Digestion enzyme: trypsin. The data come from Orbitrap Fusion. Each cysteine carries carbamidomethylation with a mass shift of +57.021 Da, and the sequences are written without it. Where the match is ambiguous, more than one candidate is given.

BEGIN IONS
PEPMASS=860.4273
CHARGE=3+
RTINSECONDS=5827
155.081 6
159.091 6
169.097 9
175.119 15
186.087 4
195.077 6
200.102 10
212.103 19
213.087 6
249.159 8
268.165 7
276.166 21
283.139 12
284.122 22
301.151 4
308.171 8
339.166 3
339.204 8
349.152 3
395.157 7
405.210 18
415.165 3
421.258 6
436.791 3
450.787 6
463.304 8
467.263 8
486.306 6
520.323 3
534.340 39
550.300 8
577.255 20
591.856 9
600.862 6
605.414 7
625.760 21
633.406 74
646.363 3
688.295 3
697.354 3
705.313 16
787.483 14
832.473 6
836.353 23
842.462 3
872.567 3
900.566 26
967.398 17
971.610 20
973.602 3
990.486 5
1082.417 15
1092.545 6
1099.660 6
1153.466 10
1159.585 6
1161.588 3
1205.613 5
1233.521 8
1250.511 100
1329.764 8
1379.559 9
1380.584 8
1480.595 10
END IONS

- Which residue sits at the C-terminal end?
  R, that is, arginine.

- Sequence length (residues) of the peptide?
  Peptide length = 24 residues.

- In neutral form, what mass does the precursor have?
  A neutral mass of 2578.260 Da follows from (m/z − 1.00728) × 3.

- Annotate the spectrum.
  175.12	y(1) +R
276.17	y(2) +T
405.21	y(3) +E
577.26	y(5) +GD
705.31	y(6) +Q
836.35	y(7) +M
967.40	y(8) +M
1082.42	y(9) +D
1153.47	y(10) +A
1250.51	y(11) +P
625.76	y(11)(2+)
1379.56	y(12) +E
1480.60	y(13) +T
463.30	b(4)
534.34	b(5) +A
633.41	b(6) +V
787.48	b(8) +PG
900.57	b(9) +L
450.79	b(9)(2+)
971.61	b(10) +A
486.31	b(10)(2+)
1099.66	b(11) +Q
600.86	b(12)(2+) +T
1329.76	b(13) +E
688.30	y(6)-17
591.86	b(12)-18(2+)
605.41	a(6)
872.57	a(9)
155.08	PG internal
169.10	PA internal
186.09	QG internal
200.10	AQ internal
268.17	AVP internal
283.14	AQT-18 internal
284.12	PAD internal
301.15	AQT internal
308.17	HAV internal
339.20	PGLA internal
415.17	PADM internal
421.26	LHAV internal
467.26	PGLAQ internal

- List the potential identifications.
  VLLHAVPGLAQTEPADMMQGDETR (prob. 99%)

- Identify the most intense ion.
  Ion: y(11). m/z: 1250.511. Corresponds to the last 11 residues (PADMMQGDETR), charge 1+.

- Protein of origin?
  2-dehydro-3-deoxygalactonokinase, putative (SPO0785, Q5LVB7, Ruegeria pomeroyi), residues 89 to 112.

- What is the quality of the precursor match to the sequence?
  With a calculated m/z of 860.4246, the error comes to +3.1 ppm.

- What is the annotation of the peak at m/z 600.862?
  What appears at m/z 600.862 is b(12)(2+), namely the first 12 residues (VLLHAVPGLAQT), charge 2+.